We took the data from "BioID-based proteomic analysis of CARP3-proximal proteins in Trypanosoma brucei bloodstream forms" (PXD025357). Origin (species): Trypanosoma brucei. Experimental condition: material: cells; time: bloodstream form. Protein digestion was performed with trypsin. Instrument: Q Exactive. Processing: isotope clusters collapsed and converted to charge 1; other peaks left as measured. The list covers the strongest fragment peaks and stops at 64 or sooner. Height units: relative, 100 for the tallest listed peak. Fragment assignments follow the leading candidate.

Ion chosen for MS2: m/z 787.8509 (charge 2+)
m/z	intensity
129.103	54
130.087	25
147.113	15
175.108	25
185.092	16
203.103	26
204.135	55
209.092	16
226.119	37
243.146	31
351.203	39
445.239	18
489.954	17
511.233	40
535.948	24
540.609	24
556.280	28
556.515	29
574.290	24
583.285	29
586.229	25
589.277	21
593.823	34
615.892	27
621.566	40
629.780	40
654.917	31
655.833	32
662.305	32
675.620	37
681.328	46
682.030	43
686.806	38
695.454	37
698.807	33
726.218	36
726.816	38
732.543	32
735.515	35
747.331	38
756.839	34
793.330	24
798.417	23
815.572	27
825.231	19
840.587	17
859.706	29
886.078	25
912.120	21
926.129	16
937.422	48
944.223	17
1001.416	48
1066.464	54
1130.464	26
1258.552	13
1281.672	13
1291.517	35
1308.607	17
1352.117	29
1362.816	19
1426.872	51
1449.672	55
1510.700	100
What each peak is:
mz,ion
147.113,y1 +K
204.135,y2 +G
351.203,y3 +F
511.233,y4 +C(+57.02)
1001.416,y8
1130.464,y9 +E
1258.552,y10 +K
629.780,y10^2+
686.806,y11^2+ +N
203.103,b2 +TT
445.239,b4 +NK
574.290,b5 +E
129.103,y1-18
130.087,y1-17
937.422,y8-64
1066.464,y9-64
1308.607,y11-64
185.092,b2-18
556.280,b5-18
175.108,a2
Top candidate: TTNKETNM(+15.99)QC(+57.02)FGK (confidence 99%)
Theoretical neutral mass: 1573.6865 Da
Explained intensity: 32%
Cleavages seen: 8 of 12
Neutral mass: 1573.687 Da